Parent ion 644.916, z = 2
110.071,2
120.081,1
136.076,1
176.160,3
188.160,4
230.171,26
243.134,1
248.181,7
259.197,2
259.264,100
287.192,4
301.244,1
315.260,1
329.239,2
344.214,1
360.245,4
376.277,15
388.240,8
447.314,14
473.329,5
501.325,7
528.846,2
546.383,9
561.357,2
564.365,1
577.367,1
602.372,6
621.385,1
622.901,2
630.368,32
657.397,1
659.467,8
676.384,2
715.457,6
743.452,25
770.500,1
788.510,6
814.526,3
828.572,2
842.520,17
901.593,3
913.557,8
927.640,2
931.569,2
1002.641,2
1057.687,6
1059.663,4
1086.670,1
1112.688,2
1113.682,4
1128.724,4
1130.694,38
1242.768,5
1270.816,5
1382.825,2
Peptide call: (+229.16)-GTLELVAK(+229.16)
ID confidence: secure, 99%
Close rivals: -
PTMs: a TMT 6/10/11-plex tag on the N-terminus and a TMT 6/10/11-plex tag on K8; Theoretical neutral mass: 1287.8168 Da; Explained intensity: 50%; Cleavages seen: 7 of 7; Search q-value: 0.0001; Organism: Bacillus subtilis; Stretches of unproven order: none
Marked peaks:
- 230.17: whole tag
- 243.13: int LE
- 259.20: a1
- 287.19: b1
- 360.25: a2
- 376.28: y1
- 388.24: b2
- 447.31: y2
- 473.33: a3
- 501.33: b3
- 546.38: y3
- 602.37: a4
- 630.37: b4
- 659.47: y4
- 715.46: a5
- 743.45: b5
- 770.50: y5-H2O
- 788.51: y5
- 814.53: a6
- 842.52: b6
- 901.59: y6
- 913.56: b7
- 1002.64: y7

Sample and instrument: The sample was sourced from Bacillus subtilis PY79. Experimental condition: strain: PY79; material: mature spores; extract: high pH reversed-phase peptide fraction; fraction: 5. Proteins were digested with trypsin. Tandem mass spectra were obtained on Orbitrap Fusion.